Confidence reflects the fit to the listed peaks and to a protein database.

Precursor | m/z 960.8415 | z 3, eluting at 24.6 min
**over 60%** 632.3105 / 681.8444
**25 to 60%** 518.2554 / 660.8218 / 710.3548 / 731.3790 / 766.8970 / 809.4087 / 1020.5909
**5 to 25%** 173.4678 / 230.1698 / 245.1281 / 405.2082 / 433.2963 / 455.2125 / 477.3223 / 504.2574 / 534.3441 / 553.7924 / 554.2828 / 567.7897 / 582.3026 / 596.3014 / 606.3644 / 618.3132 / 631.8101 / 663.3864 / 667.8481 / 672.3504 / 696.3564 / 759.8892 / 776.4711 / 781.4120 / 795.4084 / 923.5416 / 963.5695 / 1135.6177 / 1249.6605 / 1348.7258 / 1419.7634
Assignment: (+229.16)-NAQEHPEVEVVAVNDPFIE(+57.02)TK(+229.16), 70%; another sequence or form, 30%
Precursor neutral mass: 2879.503 Da
Ion assignments: y2 477.32, y3 663.39, y4 776.47, y5 923.54, y6 1020.59, y7 1135.62, y8 1249.66, y9 1348.73, y10 1419.76, b4 672.35, b5 809.41, b5 2+ 405.21, b7 2+ 518.26, b8 2+ 567.79, b9 2+ 632.31, b10 2+ 681.84, b11 2+ 731.38, b12 2+ 766.90, a5 781.41, internal PF 245.13, internal PEVE 455.21, internal PEVEV 554.28, whole tag 230.17

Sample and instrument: The analysed material came from Thermochaetoides thermophila. The sample: strain: CGMCC 3.17990; material: mycelium; medium: CCM medium; time: 3 days growth; temperature: 30, 50 and 55 °C mixed in one TMT set; fraction: 5. Proteins were proteolysed with trypsin. Data were collected with HCD fragmentation on Q Exactive Plus.